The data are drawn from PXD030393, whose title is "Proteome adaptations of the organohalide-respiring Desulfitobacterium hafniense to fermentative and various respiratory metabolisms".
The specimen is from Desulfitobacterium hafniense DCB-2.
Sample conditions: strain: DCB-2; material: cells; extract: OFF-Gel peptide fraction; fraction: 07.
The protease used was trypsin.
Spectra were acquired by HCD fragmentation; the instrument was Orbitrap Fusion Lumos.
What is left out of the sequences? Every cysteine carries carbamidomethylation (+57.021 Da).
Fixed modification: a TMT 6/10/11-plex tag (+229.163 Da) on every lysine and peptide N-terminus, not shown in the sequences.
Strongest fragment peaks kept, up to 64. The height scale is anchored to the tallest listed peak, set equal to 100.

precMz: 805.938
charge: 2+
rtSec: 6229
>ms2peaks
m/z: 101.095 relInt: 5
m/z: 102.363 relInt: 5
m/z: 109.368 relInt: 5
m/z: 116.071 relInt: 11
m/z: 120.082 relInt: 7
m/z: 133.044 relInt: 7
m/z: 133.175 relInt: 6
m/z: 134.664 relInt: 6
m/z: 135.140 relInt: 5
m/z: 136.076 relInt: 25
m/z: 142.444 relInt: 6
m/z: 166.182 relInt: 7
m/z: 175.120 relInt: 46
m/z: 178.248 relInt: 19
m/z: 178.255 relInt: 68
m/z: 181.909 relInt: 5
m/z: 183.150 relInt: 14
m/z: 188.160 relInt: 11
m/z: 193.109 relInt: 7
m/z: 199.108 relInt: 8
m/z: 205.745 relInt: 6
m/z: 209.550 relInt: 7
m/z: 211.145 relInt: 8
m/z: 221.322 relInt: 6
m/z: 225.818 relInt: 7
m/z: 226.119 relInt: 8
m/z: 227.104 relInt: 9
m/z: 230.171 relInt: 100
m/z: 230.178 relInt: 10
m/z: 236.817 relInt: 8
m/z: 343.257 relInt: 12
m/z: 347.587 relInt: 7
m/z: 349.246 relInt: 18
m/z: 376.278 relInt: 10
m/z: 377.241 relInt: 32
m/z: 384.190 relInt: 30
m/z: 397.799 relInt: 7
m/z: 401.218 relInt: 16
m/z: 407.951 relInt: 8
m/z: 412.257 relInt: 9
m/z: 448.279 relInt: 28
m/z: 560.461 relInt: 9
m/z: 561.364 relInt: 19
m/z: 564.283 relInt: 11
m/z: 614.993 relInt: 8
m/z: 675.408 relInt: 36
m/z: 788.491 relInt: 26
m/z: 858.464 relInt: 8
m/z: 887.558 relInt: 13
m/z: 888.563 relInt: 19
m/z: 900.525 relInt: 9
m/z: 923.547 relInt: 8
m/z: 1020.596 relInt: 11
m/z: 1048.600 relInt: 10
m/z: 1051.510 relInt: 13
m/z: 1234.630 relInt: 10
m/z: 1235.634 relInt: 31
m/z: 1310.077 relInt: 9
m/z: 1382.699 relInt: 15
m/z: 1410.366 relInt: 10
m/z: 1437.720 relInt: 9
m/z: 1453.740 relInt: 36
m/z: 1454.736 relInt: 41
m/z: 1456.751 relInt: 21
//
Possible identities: {"FALNLVCYPER": 0.99}
Calculated monoisotopic mass: 1609.8489 Da
Bond coverage: 9 of 10
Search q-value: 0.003
Protein match: Selenide, water dikinase (selD, B8FWU2)
Position in protein: 96-106
Protein's organism: Desulfitobacterium hafniense
Precursor neutral mass: 1609.861 Da
Order taken from the database: P9-E10
Annotation:
120.082  imm. F
133.044  imm. C(cam)
136.076  imm. Y
175.120  y1
230.171  cleaved tag
349.246  a1
377.241  b1
384.190  y3-NH3
401.218  y3
412.257  internal ALNL
448.279  b2
561.364  b3
564.283  y4
675.408  b4
788.491  b5
887.558  b6
1234.630  y10